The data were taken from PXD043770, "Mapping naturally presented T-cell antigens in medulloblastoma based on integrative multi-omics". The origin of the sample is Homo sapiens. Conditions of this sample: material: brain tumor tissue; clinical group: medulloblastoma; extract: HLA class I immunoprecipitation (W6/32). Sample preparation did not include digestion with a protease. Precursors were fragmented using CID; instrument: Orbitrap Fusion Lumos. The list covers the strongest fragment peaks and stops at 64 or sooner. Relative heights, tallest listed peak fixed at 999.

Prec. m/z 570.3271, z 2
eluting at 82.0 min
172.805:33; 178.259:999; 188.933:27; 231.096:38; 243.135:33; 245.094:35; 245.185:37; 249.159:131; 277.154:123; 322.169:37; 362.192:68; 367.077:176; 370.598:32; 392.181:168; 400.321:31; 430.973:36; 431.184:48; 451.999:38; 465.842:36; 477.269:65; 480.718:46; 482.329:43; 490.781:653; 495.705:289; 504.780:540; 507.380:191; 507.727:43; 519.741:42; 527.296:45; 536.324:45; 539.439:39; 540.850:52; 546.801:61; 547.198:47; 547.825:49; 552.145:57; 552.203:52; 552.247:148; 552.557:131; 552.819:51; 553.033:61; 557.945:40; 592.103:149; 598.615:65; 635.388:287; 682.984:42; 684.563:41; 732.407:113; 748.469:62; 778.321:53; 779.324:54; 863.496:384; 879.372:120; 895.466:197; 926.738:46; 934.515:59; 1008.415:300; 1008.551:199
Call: YLDIARYLL (0.99)
Formula: C55H86N12O14 | Calculated mass: 1138.6386 Da | Share of listed intensity explained: 32% | Bonds covered: 6 of 8 | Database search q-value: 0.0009 | Protein's organism: Homo sapiens
What each peak is:
172.805:33 ?; 178.259:999 ?; 188.933:27 ?; 231.096:38 ?; 243.135:33 ?; 245.094:35 ?; 245.185:37 y2; 249.159:131 a2; 277.154:123 b2; 322.169:37 ?; 362.192:68 ?; 367.077:176 ?; 370.598:32 ?; 392.181:168 b3; 400.321:31 ?; 430.973:36 ?; 431.184:48 ?; 451.999:38 ?; 465.842:36 ?; 477.269:65 ?; 480.718:46 ?; 482.329:43 ?; 490.781:653 ?; 495.705:289 ?; 504.780:540 b8^2; 507.380:191 ?; 507.727:43 ?; 519.741:42 ?; 527.296:45 ?; 536.324:45 ?; 539.439:39 ?; 540.850:52 ?; 546.801:61 ?; 547.198:47 ?; 547.825:49 ?; 552.145:57 ?; 552.203:52 ?; 552.247:148 ?; 552.557:131 ?; 552.819:51 ?; 553.033:61 ?; 557.945:40 ?; 592.103:149 ?; 598.615:65 ?; 635.388:287 y5; 682.984:42 ?; 684.563:41 ?; 732.407:113 b6; 748.469:62 y6; 778.321:53 ?; 779.324:54 ?; 863.496:384 y7; 879.372:120 ?; 895.466:197 b7; 926.738:46 ?; 934.515:59 ?; 1008.415:300 ?; 1008.551:199 b8